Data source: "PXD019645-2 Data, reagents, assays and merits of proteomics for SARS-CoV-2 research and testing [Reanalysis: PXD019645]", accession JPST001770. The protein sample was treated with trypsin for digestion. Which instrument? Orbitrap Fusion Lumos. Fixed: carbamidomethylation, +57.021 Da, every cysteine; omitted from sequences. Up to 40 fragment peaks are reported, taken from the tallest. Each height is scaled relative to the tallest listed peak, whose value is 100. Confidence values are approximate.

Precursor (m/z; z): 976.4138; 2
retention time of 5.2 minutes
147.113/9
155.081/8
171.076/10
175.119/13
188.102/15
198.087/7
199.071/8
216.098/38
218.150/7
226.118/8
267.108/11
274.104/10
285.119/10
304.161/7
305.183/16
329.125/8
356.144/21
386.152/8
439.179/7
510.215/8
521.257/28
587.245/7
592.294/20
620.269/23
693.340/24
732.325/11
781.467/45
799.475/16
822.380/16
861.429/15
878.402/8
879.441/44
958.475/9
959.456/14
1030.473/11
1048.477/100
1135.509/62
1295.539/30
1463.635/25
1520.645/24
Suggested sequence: NTSEGPACSPEETASESAK (high, 99%)
Calculated monoisotopic mass: 1950.8113 Da; Mass error: +0.9 ppm; Share of listed intensity explained: 69%; Bond coverage: 13 of 18
Assignments:
147.113/9 = y1
155.081/8 = int GP
171.076/10 = ?
175.119/13 = ?
188.102/15 = a2
198.087/7 = b2-H2O
199.071/8 = b2-NH3
216.098/38 = b2
218.150/7 = y2
226.118/8 = int GPA
267.108/11 = ?
274.104/10 = int SEG
285.119/10 = b3-H2O
304.161/7 = ?
305.183/16 = y3
329.125/8 = int PAC
356.144/21 = int PEE
386.152/8 = int GPAC
439.179/7 = ?
510.215/8 = ?
521.257/28 = y5
587.245/7 = ?
592.294/20 = y6
620.269/23 = ?
693.340/24 = y7
732.325/11 = y14(2+)
781.467/45 = ?
799.475/16 = ?
822.380/16 = y8
861.429/15 = ?
878.402/8 = ?
879.441/44 = ?
958.475/9 = ?
959.456/14 = ?
1030.473/11 = y10-H2O
1048.477/100 = y10
1135.509/62 = y11
1295.539/30 = y12
1463.635/25 = y14
1520.645/24 = y15